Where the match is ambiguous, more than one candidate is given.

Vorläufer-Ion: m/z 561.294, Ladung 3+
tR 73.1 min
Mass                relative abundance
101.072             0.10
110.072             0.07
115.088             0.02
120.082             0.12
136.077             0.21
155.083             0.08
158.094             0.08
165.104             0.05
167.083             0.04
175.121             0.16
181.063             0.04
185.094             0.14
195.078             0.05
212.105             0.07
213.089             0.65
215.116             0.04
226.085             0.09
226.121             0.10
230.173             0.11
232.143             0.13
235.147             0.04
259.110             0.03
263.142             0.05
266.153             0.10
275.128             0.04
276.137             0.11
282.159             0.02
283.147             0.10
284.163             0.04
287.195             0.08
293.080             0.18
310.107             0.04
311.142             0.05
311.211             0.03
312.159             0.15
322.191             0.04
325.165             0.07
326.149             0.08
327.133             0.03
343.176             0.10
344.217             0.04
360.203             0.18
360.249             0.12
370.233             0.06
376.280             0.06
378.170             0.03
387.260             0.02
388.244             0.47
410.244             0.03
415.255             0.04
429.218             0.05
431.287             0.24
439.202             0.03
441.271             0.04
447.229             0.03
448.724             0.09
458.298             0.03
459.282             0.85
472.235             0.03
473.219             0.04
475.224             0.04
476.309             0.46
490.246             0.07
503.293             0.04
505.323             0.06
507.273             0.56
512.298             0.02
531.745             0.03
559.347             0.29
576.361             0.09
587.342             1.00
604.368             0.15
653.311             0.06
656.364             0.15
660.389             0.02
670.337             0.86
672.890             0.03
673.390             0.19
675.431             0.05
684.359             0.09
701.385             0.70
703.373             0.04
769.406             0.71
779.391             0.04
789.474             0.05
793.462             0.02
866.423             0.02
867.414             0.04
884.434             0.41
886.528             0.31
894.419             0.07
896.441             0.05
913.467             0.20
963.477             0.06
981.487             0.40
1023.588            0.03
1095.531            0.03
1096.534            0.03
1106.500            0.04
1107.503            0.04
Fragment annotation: y1 +R (175.12) | y2 +G (232.14) | y3 +Q (360.20) | y4 +F (507.27) | y5 +Y (670.34) | y6 +V (769.41) | y7 +D (884.43) | y8 +P (981.49) | y9 +N (1095.53) | b1 +[TMT6plex]-G (287.20) | b2 +T (388.24) | b3 +A (459.28) | b4 +Q (587.34) | b5 +N (701.39) | b7 +PD (913.47) | y1-17 (158.09) | y2-17 (215.12) | y3-17 (343.18) | y4-17 (490.25) | y5-17 (653.31) | y7-18 (866.42) | y7-17 (867.41) | y8-18 (963.48) | b2-18 (370.23) | b3-18 (441.27) | b5-17 (684.36) | b7-17 (896.44) | a2 (360.25) | a3 (431.29) | a4 (559.35) | a5 (673.39) | PD-28 internal (185.09) | NP internal (212.11) | PD internal (213.09) | VY-28 internal (235.15) | VY internal (263.14) | FQ internal (276.14) | YF-28 internal (283.15) | YF internal (311.14) | PDV internal (312.16) | NPD internal (327.13) | DVY internal (378.17) | YFQ internal (439.20) | PDVY internal (475.22) | immonium Q (101.07) | immonium F (120.08) | immonium Y (136.08) | cleaved tag (230.17) | y9 iso1 (1096.53)
Candidates:
- [TMT6plex]-GTAQNPDVYFQGR [99%]
Modified residues: a TMT 6/10/11-plex tag on the N-terminus | Elemental formula: C71[13C]4H113N20[15N]O23 | Bonds covered: 12 of 12 | Source protein: Pyruvate:ferredoxin oxidoreductase (Dhaf_0054, B8FY18) | Residues: 216-228 | Protein's organism: Desulfitobacterium hafniense

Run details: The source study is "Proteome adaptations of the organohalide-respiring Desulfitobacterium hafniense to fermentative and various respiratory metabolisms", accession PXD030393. The sample comes from Desulfitobacterium hafniense DCB-2. Cell pellets sonicated, SDS-solubilised, FASP digestion with Lys-C/trypsin, TMT10plex labelling, pooled, OFF-Gel fractionation into 12 fractions; nano RP C18 LC on Orbitrap Fusion Lumos, top-speed DDA with HCD. Conditions of this sample: strain: DCB-2; material: cells; extract: OFF-Gel peptide fraction; fraction: 04. The digest was prepared with trypsin. Instrument and fragmentation method: Orbitrap Fusion Lumos, HCD.